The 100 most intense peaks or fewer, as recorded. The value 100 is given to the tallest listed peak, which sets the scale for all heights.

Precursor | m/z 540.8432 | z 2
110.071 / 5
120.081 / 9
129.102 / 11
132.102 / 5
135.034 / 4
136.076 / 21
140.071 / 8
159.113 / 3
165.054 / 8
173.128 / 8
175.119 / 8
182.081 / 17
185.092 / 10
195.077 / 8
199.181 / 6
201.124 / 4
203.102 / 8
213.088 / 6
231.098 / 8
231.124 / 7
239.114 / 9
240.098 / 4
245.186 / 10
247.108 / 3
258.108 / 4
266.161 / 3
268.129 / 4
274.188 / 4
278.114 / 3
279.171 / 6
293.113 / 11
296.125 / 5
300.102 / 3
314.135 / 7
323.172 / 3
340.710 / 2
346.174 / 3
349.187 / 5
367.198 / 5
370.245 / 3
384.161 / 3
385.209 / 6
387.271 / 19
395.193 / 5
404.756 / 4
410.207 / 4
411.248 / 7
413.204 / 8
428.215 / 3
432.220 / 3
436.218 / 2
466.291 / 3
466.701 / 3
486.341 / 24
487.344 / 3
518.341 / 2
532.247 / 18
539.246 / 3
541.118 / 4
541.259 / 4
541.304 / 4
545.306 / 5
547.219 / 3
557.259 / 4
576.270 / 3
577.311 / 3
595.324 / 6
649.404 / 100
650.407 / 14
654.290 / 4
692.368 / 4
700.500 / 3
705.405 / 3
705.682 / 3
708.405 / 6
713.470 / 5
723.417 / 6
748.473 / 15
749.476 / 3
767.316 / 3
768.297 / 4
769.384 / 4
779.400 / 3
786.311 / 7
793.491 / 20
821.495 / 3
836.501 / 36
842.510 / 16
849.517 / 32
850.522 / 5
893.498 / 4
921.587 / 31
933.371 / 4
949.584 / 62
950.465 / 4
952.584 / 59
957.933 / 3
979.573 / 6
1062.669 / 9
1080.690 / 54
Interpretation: KHDTKLLIL (prob. 98%)
Chemical formula: C50H89N13O13
Monoisotopic mass: 1079.6703 Da
Explained intensity: 24%
Cleavages seen: 6 of 8
Protein match: Pre-mRNA-processing-splicing factor 8 (PRPF8, Q6P2Q9)
Residues: 833-841
Protein's organism: Homo sapiens
Precursor neutral mass: 1079.672 Da
Order not fixed by the main ion series: T4-L6
Assignments:
949.58 → b8
952.58 → y8
836.50 → b7
921.59 → a8
245.19 → y2
723.42 → b6
132.10 → y1
110.07 → imm. H
705.41 → b6-H2O
266.16 → b2
700.50 → y6
466.29 → b8-H2O++
Probably co-isolated: ETTVYVIVR, charge 2, m/z 540.31; its peaks: y1 175.12, b2 231.10, y2 274.19, y3 387.27, y4 486.34, y5 649.40, y6 748.47, y7 849.52

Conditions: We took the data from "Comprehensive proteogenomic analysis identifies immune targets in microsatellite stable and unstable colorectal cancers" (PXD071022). The origin of the sample is Homo sapiens. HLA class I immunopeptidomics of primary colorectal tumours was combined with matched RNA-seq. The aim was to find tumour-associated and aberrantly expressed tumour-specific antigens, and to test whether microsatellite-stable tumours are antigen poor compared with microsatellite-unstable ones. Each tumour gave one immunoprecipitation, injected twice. Experimental condition: material: primary tumor tissue (colon); clinical group: colorectal adenocarcinoma; extract: HLA class I peptides (W6/32 immunoprecipitation). The peptides were measured without protease digestion. Instrument used: Orbitrap Ascend.